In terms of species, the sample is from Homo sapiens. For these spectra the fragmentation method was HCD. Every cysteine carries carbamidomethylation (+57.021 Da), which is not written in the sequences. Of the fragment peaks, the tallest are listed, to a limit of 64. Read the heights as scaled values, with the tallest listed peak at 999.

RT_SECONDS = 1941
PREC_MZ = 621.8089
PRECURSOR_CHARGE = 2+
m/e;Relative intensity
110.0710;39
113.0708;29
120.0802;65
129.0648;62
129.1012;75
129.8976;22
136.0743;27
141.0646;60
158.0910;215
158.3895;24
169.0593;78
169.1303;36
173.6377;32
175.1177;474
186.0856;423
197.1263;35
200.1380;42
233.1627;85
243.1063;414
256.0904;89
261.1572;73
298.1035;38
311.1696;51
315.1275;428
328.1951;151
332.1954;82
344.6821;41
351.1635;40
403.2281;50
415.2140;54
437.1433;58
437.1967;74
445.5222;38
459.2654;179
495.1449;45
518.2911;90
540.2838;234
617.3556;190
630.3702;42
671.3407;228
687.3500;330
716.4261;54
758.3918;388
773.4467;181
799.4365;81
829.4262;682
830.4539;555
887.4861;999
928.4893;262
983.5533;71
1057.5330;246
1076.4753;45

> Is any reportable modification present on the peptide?
No modification to report.

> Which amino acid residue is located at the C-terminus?
Arginine (R).

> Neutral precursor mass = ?
It is 1241.603 Da, since (m/z − 1.00728) × 2 gives that value.

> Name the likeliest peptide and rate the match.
{"NAEVAAFHLDR": "99%"}

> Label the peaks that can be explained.
110.0710 is immonium H, 120.0802 is immonium F, 158.0910 is a2, 169.0593 is b2-NH3, 175.1177 is y1, 186.0856 is b2, 298.1035 is b3-NH3, 315.1275 is b3, 403.2281 is y3, 415.2140 is y7^2, 540.2838 is y4, 687.3500 is y5, 758.3918 is y6, 829.4262 is y7, 928.4893 is y8, 1057.5330 is y9

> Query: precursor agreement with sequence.
Calculation gives m/z 621.8149, hence an error of -9.7 ppm.

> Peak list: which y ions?
y1, y3, y4, y5, y6, y7, y8 and y9.

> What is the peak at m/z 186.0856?
The ion observed at m/z 186.0856 is b2. It represents the first 2 residues (NA), charge 1+.